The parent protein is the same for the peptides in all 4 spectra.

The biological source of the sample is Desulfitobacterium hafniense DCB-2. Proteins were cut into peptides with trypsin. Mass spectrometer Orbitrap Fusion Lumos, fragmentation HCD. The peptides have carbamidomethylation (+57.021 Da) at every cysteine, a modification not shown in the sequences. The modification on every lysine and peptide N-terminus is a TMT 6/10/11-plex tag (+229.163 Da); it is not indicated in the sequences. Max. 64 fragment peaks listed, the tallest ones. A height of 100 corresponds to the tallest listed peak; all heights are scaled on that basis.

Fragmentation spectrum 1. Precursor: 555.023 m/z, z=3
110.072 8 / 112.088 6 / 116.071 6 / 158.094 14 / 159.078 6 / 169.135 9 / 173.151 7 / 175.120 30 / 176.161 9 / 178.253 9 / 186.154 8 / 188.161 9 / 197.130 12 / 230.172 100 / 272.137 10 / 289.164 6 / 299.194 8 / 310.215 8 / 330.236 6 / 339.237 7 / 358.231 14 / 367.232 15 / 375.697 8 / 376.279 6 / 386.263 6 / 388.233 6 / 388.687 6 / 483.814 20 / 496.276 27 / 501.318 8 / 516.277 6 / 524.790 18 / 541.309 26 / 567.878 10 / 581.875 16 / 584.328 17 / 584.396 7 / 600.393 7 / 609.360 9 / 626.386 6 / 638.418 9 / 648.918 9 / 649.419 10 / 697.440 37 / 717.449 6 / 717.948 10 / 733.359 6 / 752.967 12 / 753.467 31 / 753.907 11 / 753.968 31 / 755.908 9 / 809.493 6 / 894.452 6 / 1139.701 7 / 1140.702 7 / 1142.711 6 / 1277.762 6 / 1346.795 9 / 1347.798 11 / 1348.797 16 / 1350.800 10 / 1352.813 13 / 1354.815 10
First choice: HEIKPVIVGGR [confident]
Peak assignments:
immonium H 110.072
immonium R-NH3 112.088
y1-NH3 158.094
y1 175.120
whole tag 230.172
y3-NH3 272.137
y3 289.164
internal PVI 310.215
a1 339.237
b1 367.232
y4 388.233
b4^2 483.814
b2 496.276
y5 501.318
b6^2 581.875
y9^2 584.396
y6 600.393
b3 609.360
b7^2 638.418
y10^2 648.918
y10^2+i 649.419
y7 697.440

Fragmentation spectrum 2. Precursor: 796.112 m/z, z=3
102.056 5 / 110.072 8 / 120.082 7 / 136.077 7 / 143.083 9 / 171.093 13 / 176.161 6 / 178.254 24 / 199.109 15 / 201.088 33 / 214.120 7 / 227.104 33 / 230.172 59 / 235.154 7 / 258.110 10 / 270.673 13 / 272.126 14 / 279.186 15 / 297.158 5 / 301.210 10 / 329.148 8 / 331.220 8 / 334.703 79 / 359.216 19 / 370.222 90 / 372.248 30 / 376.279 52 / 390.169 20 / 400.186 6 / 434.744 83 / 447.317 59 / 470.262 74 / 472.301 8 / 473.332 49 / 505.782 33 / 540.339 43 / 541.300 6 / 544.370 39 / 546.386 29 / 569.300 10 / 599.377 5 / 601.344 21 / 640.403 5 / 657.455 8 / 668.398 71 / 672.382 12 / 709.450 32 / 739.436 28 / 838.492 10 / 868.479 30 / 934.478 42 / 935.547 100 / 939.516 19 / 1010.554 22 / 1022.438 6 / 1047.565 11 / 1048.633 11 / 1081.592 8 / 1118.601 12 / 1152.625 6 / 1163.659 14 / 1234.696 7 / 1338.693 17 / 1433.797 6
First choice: AAPAQAEAAAAADLPEYVAK [confident]
Peak assignments:
immonium E 102.056
immonium Y 136.077
internal AAA 214.120
whole tag 230.172
internal AAD 258.110
internal AEA 272.126
internal PAQ 297.158
b1 301.210
internal QAE 329.148
b2 372.248
y1 376.279
internal PEY 390.169
internal AQAE 400.186
y2 447.317
b4 540.339
y3 546.386
a5 640.403
b5 668.398
y4 709.450
b6 739.436
y5 838.492
b7 868.479
y6 935.547
b8 939.516
b9 1010.554
y7 1048.633
b10 1081.592
b11 1152.625
y8 1163.659
y9 1234.696
b13 1338.693

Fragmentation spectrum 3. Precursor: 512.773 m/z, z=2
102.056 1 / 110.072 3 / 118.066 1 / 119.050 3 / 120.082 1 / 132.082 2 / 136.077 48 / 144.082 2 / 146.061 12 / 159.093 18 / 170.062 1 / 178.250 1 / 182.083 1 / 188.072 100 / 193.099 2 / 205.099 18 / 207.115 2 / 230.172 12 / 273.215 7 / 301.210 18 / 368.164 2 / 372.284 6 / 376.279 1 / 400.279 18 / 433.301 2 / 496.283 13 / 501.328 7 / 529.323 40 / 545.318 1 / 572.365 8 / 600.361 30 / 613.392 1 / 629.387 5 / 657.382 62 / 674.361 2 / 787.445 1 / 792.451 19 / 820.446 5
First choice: AVEAGYW [confident]
Peak assignments:
immonium E 102.056
immonium Y 136.077
immonium W 159.093
y1 205.099
whole tag 230.172
a1 273.215
b1 301.210
y2 368.164
a2 372.284
b2 400.279
a3 501.328
b3 529.323
a4 572.365
b4 600.361
a5 629.387
b5 657.382
a6 792.451
b6 820.446

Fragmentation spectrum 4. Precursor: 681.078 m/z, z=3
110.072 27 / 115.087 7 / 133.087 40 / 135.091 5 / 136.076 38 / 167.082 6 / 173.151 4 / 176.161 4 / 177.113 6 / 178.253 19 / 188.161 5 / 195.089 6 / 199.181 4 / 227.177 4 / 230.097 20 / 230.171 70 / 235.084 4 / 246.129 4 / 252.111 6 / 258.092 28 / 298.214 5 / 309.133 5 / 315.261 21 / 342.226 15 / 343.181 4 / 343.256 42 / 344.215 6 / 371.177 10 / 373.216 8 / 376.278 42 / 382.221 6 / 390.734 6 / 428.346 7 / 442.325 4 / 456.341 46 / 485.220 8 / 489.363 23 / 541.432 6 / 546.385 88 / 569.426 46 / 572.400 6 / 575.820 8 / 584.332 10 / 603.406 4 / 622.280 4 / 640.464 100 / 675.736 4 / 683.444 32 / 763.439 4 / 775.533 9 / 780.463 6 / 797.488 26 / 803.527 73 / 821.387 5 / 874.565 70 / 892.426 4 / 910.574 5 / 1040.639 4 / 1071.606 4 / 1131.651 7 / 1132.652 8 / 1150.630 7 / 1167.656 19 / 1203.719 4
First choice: IIIAYAPCINHGLK [confident]
Peak assignments:
immonium H 110.072
immonium Y 136.076
internal HG 195.089
internal II-CO 199.181
internal II 227.177
internal PC-CO 230.097
whole tag 230.171
internal NH 252.111
internal PC 258.092
internal IIA 298.214
internal NHG 309.133
a1 315.261
y4^2 342.226
b1 343.256
internal PCI 371.177
y1 376.278
y5-NH3^2 390.734
a2 428.346
b2 456.341
internal PCIN 485.220
y2 489.363
a3 541.432
y3 546.385
b3 569.426
y8-NH3^2 575.820
y8^2 584.332
internal PCINH 622.280
b4 640.464
y4 683.444
a5 775.533
y5-NH3 780.463
y5 797.488
b5 803.527
b6 874.565
y6 910.574
b8 1131.651
b8+i 1132.652
y8-NH3 1150.630
y8 1167.656

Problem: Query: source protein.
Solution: Pyruvate:ferredoxin oxidoreductase (Dhaf_0054, B8FY18).

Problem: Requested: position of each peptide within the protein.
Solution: HEIKPVIVGGR (350-360), AAPAQAEAAAAADLPEYVAK (622-641), IIIAYAPCINHGLK (1068-1081), AVEAGYW (1094-1100).

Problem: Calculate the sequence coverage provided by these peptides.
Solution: The peptides cover 52 of the 1176 residues, i.e. 4%.